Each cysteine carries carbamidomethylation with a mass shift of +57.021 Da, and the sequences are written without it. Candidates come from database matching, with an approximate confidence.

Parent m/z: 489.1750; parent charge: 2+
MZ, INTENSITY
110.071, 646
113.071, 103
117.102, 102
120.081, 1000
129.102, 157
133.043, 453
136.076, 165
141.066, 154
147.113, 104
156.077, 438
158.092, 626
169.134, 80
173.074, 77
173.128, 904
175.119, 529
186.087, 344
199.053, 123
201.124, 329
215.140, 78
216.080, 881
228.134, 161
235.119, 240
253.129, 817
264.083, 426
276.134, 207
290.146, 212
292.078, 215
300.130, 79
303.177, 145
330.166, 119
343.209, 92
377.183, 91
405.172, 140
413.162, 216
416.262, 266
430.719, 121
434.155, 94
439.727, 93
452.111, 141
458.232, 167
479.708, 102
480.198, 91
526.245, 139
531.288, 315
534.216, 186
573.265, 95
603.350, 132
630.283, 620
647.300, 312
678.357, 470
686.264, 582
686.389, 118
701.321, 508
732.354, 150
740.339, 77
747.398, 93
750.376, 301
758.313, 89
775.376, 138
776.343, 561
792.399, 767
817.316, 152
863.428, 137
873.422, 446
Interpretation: CMCLCPH (confidence 0.95)
Chemical formula: C37H60N12O11S4
Precursor mass error: -3.4 ppm
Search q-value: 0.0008
Observed mass: 976.335 Da
Peptide ends: one end was not made by the enzyme
Peaks accounted for: 156.08 y1 | 253.13 y2 | 413.16 y3 | 526.25 y4 | 817.32 y6 | 292.08 b2 | 452.11 b3 | 235.12 y2-H2O | 133.04 a1 | 264.08 a2 | 434.16 CLC internal | 110.07 imm. H

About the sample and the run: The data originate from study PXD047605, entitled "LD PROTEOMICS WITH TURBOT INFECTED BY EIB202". Sample organism: Scophthalmus maximus. Peptides were generated by digestion with trypsin. Peptides were fragmented with HCD and the spectra were recorded on Q Exactive HF.